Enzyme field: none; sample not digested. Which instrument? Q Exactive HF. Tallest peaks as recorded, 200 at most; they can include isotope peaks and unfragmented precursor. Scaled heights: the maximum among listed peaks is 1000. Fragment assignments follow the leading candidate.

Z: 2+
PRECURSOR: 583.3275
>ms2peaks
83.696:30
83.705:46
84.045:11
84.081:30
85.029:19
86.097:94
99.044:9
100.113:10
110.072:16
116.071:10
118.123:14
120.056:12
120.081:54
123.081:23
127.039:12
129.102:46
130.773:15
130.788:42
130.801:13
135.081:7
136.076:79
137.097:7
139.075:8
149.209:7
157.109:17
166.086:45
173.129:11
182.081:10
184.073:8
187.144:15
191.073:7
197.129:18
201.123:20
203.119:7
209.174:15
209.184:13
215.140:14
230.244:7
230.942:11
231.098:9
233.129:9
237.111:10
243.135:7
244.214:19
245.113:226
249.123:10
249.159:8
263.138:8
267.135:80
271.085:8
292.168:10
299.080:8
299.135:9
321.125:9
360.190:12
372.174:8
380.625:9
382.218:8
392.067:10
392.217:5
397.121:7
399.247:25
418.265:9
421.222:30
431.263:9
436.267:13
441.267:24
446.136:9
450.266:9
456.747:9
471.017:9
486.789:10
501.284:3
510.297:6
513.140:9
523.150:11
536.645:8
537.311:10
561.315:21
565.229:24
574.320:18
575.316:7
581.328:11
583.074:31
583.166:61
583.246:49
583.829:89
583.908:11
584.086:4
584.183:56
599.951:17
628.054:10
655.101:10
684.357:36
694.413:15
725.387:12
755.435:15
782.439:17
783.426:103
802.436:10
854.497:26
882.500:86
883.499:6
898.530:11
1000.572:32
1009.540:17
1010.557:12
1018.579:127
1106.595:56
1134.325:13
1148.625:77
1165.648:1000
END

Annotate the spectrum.
- 84.05: imm. Q-NH3
- 120.08: imm. F
- 136.08: imm. Y
- 166.09: y1
- 249.12: y2-H2O
- 267.14: y2
- 360.19: internal PYV
- 382.22: internal QRP
- 392.22: b6-NH3²⁺
- 441.27: b3
- 450.27: b7²⁺
- 574.32: prec-H2O²⁺
- 684.36: b5-NH3
- 725.39: y6
- 782.44: b6-H2O
- 783.43: b6-NH3
- 882.50: b7-NH3
- 883.50: b7-NH3+i
- 1000.57: b8
- 1009.54: y8
- 1165.65: prec

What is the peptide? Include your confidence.
RQRPYVVTF 0.99

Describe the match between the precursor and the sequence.
+0.1 ppm, based on a calculated m/z of 583.3275.

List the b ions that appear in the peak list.
b3, b7 and b8.